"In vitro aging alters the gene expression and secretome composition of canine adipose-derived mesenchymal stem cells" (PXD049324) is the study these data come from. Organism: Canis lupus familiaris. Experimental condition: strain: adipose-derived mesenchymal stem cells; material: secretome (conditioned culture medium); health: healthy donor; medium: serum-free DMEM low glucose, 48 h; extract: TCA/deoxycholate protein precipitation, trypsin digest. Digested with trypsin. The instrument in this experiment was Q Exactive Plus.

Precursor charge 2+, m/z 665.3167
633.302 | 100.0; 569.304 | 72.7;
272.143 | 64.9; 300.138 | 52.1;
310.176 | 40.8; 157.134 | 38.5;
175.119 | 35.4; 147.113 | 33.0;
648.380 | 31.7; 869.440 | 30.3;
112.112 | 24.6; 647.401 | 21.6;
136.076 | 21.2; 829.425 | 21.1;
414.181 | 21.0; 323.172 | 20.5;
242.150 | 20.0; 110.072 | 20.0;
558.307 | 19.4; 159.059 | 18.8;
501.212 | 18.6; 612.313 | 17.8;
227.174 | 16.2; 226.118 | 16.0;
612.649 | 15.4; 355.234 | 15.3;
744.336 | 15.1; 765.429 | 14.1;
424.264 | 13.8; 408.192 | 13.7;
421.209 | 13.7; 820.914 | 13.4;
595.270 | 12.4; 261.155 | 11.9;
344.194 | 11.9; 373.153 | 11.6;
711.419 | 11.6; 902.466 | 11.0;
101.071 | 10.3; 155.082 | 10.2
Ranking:
1) [Delta:H(2)C(2)]-LC[Carbamidomethyl]NSPVPQM[Oxidation]GGK (confidence 90%)
Modified residues: an acetaldehyde adduct on the N-terminus, carbamidomethylation on C2 and oxidation on M9; Monoisotopic mass: 1328.6217 Da; Mass error: -2.1 ppm; Backbone bonds with an ion: 7 of 11; Protein: Thrombospondin-2 (THBS2, A0A8I3NB75); Location: 518-529; Protein's organism: Canis lupus; Precursor neutral mass: 1328.619 Da
Labelled peaks:
633.302 | 100.0 = y(6); 569.304 | 72.7 = y(6)-CH4SO;
272.143 | 64.9 = a(2); 300.138 | 52.1 = b(2);
310.176 | 40.8 = ?; 157.134 | 38.5 = ?;
175.119 | 35.4 = ?; 147.113 | 33.0 = y(1);
648.380 | 31.7 = ?; 869.440 | 30.3 = ?;
112.112 | 24.6 = a(1); 647.401 | 21.6 = ?;
136.076 | 21.2 = ?; 829.425 | 21.1 = y(8);
414.181 | 21.0 = b(3); 323.172 | 20.5 = ?;
242.150 | 20.0 = ?; 110.072 | 20.0 = ?;
558.307 | 19.4 = ?; 159.059 | 18.8 = ?;
501.212 | 18.6 = b(4); 612.313 | 17.8 = ?;
227.174 | 16.2 = ?; 226.118 | 16.0 = ?;
612.649 | 15.4 = ?; 355.234 | 15.3 = ?;
744.336 | 15.1 = ?; 765.429 | 14.1 = y(8)-CH4SO;
424.264 | 13.8 = ?; 408.192 | 13.7 = y(4);
421.209 | 13.7 = ?; 820.914 | 13.4 = ?;
595.270 | 12.4 = ?; 261.155 | 11.9 = y(3);
344.194 | 11.9 = y(4)-CH4SO; 373.153 | 11.6 = internal-PQM[Oxidation];
711.419 | 11.6 = ?; 902.466 | 11.0 = ?;
101.071 | 10.3 = immonium Q; 155.082 | 10.2 = ?